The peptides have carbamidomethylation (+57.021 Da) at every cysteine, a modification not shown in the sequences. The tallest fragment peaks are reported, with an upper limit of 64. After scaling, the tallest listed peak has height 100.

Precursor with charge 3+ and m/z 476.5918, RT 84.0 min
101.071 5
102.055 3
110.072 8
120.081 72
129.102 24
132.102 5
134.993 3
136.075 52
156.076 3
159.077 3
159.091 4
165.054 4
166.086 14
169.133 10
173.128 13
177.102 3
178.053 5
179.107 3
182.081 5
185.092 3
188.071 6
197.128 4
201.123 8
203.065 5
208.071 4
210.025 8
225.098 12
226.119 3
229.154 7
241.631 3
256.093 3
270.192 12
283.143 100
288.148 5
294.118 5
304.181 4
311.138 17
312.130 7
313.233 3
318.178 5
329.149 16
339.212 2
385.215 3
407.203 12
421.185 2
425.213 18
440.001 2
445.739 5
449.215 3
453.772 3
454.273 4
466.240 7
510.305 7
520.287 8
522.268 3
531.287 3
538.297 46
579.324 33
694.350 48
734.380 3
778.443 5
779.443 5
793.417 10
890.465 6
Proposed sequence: SHSLLPVDIRQY
Assignment confidence: almost certain, 99%
Alternative assignments: nothing close
Molecular formula: C64H102N18O19
Precursor error: -2.3 ppm
Protein match: Signal transducer and activator of transcription 2 (STAT2, P52630)
Location: 23-34
Order not fixed by the main ion series: S1-H2, R10-Q11
Marked peaks: 101.07 -> immonium Q; 110.07 -> immonium H; 136.08 -> immonium Y; 169.13 -> internal PV-CO; 173.13 -> internal SL-CO; 182.08 -> y1; 197.13 -> internal PV; 201.12 -> internal SL; 225.10 -> b2; 270.19 -> internal IR; 294.12 -> b3-H2O; 312.13 -> b3; 318.18 -> b6²⁺; 407.20 -> b4-H2O; 425.21 -> b4; 445.74 -> y7²⁺; 449.22 -> y3-NH3; 466.24 -> y3; 510.31 -> a5; 520.29 -> b5-H2O; 538.30 -> b5; 579.32 -> y4; 694.35 -> y5; 793.42 -> y6; 890.47 -> y7

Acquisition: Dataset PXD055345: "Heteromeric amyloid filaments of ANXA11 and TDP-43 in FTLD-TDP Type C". Taxon: Homo sapiens. Experimental condition: material: prefrontal cortex, sarkosyl-insoluble filament extract; clinical group: FTLD-TDP type C; extract: sarkosyl-insoluble, chymotrypsin digest; fraction: 1. The digestion used chymotrypsin. Instrument: Q Exactive Plus (fragmentation by HCD).